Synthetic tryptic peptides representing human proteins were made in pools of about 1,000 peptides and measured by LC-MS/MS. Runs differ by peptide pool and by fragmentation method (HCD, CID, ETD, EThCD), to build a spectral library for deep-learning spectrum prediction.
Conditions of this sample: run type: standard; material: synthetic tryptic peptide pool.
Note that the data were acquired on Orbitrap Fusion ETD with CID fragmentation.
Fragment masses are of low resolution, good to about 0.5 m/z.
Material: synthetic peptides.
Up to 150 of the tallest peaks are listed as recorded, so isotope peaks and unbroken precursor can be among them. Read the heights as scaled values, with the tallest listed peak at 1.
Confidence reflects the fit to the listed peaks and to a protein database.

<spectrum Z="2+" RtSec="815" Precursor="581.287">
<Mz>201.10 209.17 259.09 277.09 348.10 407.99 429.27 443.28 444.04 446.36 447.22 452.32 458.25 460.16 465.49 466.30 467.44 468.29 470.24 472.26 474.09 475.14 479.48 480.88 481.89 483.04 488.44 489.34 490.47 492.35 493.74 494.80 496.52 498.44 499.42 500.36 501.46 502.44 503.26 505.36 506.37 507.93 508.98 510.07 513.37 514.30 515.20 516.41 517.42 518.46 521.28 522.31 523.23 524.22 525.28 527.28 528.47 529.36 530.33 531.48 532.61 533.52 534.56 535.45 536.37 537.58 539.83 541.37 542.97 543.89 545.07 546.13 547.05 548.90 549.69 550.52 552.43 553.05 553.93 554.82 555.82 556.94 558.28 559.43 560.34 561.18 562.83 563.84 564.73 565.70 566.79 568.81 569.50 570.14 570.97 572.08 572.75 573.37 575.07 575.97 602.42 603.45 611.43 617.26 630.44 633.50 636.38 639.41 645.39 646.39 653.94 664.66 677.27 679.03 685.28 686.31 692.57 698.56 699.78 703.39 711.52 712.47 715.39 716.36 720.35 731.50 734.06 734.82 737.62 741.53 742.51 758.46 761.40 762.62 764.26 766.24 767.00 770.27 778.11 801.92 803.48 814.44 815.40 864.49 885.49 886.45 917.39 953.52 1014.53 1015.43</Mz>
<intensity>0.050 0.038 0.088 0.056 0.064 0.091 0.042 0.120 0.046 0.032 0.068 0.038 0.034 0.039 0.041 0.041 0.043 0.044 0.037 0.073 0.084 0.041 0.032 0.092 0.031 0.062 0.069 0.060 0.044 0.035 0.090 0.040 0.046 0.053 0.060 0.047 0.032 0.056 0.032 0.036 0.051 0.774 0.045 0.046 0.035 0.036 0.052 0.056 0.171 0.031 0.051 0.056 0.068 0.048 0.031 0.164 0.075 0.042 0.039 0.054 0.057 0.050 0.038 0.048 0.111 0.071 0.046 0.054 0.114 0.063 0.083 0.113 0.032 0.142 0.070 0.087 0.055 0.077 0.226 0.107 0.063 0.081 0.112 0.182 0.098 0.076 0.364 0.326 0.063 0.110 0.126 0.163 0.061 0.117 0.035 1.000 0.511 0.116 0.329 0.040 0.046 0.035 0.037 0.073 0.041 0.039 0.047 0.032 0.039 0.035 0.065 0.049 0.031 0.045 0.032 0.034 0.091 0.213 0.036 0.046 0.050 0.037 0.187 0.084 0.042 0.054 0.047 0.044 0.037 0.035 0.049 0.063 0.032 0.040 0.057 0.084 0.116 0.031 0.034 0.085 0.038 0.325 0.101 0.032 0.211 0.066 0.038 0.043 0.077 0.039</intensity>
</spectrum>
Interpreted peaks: 277.09: y2 +EE, 348.10: y3 +A, 447.22: y4 +V, 953.52: y9, 209.17: b2 +AH, 545.07: b5 +QAH, 715.39: b7 +AV, 814.44: b8 +V, 885.49: b9 +A, 1014.53: b10 +E, 507.93: b10++, 259.09: y2-H2O, 527.28: b5-H2O, 407.99: b4 or b8++, 546.13: y5 or y10++, 572.08: parent-H2O++, 528.47: b5-H2O isotope, 716.36: b7 isotope, 815.40: b8 isotope, 886.45: b9 isotope, 1015.43: b10 isotope
Potential peptides:
1. AHQAHAVVAEE: 99%
Modified residues: none
Formula: C49H76N16O17
Monoisotopic mass: 1160.5574 Da
Intensity explained: 29%
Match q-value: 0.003
Cleavage: one end was not made by the enzyme
Order not shown by the fragments: A1-H2, Q3-H5, A6-V7